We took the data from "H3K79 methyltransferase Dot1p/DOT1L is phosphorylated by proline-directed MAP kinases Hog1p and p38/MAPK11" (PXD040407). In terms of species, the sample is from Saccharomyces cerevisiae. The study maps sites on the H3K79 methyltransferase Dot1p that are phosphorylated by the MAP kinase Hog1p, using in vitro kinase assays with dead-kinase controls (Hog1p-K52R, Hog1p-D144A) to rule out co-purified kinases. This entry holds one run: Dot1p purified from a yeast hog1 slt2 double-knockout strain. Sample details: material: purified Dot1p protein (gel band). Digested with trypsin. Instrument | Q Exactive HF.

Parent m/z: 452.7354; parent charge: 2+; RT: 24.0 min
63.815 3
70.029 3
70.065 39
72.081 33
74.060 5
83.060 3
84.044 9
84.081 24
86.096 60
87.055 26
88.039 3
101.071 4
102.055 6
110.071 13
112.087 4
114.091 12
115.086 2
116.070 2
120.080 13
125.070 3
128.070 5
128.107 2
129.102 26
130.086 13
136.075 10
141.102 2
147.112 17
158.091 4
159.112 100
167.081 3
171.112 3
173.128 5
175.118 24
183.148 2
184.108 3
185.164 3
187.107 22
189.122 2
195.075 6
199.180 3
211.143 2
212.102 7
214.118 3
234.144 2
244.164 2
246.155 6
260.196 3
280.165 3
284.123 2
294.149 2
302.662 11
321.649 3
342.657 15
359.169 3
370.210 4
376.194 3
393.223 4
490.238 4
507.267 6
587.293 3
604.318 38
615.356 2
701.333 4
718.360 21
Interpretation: SVNPNFAR
Confidence: 99%
Calculated mass: 903.4563 Da
Error: -0.0 ppm
Bonds covered: 6 of 7
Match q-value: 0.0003
Protein's organism: Saccharomyces cerevisiae
Assignments:
175.12: y1 +R
246.16: y2 +A
393.22: y3 +F
507.27: y4 +N
604.32: y5 +P
302.66: y5++
718.36: y6 +N
187.11: b2 +SV
158.09: y1-NH3
376.19: y3-NH3
490.24: y4-NH3
587.29: y5-NH3
294.15: y5-NH3++
701.33: y6-NH3
284.12: b3-NH3
159.11: a2
184.11: internal NP-CO
212.10: internal NP
214.12: internal VN
359.17: internal PNF
70.07: immonium P
72.08: immonium V
87.06: immonium N
112.09: immonium R-NH3
120.08: immonium F